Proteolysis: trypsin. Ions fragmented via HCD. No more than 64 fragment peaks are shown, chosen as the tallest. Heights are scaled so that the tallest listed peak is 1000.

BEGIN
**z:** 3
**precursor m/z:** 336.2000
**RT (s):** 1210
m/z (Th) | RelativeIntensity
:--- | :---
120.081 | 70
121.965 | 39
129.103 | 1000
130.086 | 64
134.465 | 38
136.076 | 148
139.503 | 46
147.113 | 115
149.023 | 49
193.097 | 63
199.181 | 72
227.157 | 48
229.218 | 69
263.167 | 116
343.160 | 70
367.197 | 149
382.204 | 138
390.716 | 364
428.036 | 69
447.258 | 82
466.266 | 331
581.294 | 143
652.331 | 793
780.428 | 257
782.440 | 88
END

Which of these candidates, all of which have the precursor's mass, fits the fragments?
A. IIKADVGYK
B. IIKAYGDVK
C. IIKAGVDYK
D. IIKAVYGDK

(A)
Ion matches (b and y): 8 for A, 6 for B, 6 for C and 6 for D.

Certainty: 0.90
Peak labels:
mz,ion
129.103,y1-H2O
652.331,y6
390.716,y7++
466.266,y4
780.428,y7
367.197,y3
136.076,Imm-Y
581.294,y5
382.204,y7-NH3++
147.113,y1
447.258,y8++
199.181,a2
343.160,internal ADVG
130.086,y1-NH3